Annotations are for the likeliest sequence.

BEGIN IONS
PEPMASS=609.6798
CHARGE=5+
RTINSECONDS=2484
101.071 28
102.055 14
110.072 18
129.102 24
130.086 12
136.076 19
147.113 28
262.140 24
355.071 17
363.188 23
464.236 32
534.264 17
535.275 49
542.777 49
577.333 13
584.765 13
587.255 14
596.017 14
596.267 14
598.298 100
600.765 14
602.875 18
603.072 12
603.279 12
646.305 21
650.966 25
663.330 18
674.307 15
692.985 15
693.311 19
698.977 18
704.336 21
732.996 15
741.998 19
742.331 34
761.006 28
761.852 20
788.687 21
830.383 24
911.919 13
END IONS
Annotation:
147.113 → y1+ +K
262.140 → y2+ +D
363.188 → y3+ +T
464.236 → y4+ +T
535.275 → y5+ +A
663.330 → y6+ +Q
693.311 → y13++
598.298 → b10++
704.336 → b12++ +PD
761.852 → b13++ +D
830.383 → b14++ +H
911.919 → b15++ +Y
650.966 → b16+++ +Q
698.977 → b18+++ +SG
741.998 → b19+++ +E
761.006 → b20+++ +G
129.102 → y1-H2O+
130.086 → y1-NH3+
646.305 → y6-NH3+
101.071 → imm(Q)
102.055 → imm(E)
110.072 → imm(H)
136.076 → imm(Y)
742.331 → b19+++ iso1
Proposed peptides:
#1 AFTTFRREADPDDHYQSGEGTQATTDK	0.99
Mods: none
Molecular formula: C128H190N38O49
Calculated mass: 3043.3544 Da
Share of listed intensity explained: 70%
Species: Mus musculus

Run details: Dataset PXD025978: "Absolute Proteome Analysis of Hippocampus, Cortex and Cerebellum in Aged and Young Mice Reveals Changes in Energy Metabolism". The sample derives from Mus musculus. Experimental condition: strain: C57BL/10J; extract: SDS lysate, MED FASP LysC and trypsin digest. Proteolysis was carried out with trypsin. Acquired on Q Exactive HF with HCD.